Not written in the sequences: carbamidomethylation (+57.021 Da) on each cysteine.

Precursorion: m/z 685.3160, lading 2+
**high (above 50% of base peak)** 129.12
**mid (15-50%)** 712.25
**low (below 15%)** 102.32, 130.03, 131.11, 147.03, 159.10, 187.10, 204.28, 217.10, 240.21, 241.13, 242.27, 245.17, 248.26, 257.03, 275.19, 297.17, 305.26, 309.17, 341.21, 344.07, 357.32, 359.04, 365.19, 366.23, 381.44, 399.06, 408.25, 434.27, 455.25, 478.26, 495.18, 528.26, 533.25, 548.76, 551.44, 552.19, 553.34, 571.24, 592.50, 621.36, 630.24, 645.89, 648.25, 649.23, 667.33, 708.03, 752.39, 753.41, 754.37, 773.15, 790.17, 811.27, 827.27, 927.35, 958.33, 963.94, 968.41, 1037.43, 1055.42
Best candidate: GEKPFVCGSCTK (0.99)
PTMs: only the fixed ones; Monoisotopic mass: 1368.6166 Da; Precursor error: +0.6 ppm; Intensity explained: 60%; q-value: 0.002; Observed mass: 1368.617 Da; Residues the ladder does not order: G1-E2
What each peak is:
ion	m/z
y1-H2O	129.12
y6	712.25
y7	811.27
y5	552.19
y9^2	528.26
y9	1055.42
b2	187.10
y2	248.26
y8	958.33
y1	147.03
y3	408.25
b3-H2O	297.17
y4	495.18
a2	159.10
y5 13C	553.34
y9-H2O	1037.43

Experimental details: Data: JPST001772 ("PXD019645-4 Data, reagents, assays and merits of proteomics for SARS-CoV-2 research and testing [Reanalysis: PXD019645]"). Proteins were digested with trypsin. Measured on Orbitrap Fusion Lumos. Fragment masses are of low resolution, good to about 0.5 m/z.